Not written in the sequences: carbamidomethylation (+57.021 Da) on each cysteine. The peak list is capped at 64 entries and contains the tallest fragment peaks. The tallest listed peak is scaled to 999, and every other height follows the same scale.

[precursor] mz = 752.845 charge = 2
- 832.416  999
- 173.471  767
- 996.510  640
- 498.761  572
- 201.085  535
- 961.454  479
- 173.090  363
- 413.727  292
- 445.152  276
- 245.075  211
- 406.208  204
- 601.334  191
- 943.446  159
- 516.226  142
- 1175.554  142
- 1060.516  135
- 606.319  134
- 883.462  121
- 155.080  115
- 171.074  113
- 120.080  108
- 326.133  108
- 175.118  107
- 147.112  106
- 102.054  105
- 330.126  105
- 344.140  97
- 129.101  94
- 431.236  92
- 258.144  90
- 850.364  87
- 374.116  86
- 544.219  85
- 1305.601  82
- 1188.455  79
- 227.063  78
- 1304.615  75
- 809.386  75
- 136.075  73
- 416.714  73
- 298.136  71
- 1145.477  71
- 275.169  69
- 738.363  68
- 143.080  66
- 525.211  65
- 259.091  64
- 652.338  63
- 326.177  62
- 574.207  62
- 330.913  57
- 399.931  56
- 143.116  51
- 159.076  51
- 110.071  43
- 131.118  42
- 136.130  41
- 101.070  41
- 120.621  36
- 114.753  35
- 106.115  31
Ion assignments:
mz,ion
147.112,y1
275.169,y2
406.208,y3
606.319,y5
832.416,y7
416.714,y7^2+
961.454,y8
1060.516,y9
1175.554,y10
201.085,b2
330.126,b3
445.152,b4
544.219,b5
129.101,y1-H2O
258.144,y2-NH3
943.446,y8-H2O
173.090,a2
516.226,a5
227.063,internal ED-H2O
245.075,internal ED
259.091,internal EE
326.133,internal EDV-H2O
344.140,internal EDV
374.116,internal EED
101.070,immonium Q
102.054,immonium E
Ranking:
- AEEDVEPESIMQK	99%
Modifications: none
Chemical formula: C62H101N15O26S
Share of listed intensity explained: 52%
Bond coverage: 9 of 12
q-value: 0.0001
Stretches of unproven order: A1-E2, P7-E8, S9-I10

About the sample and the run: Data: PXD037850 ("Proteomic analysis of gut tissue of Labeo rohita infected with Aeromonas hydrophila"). The sample was obtained from Labeo rohita. Sample conditions: material: intestine tissue; treatment: vehicle (PBS injection); time: 48 hours post infection. Digestion protease: trypsin. The instrument in this experiment was Orbitrap Fusion; ions were fragmented by HCD.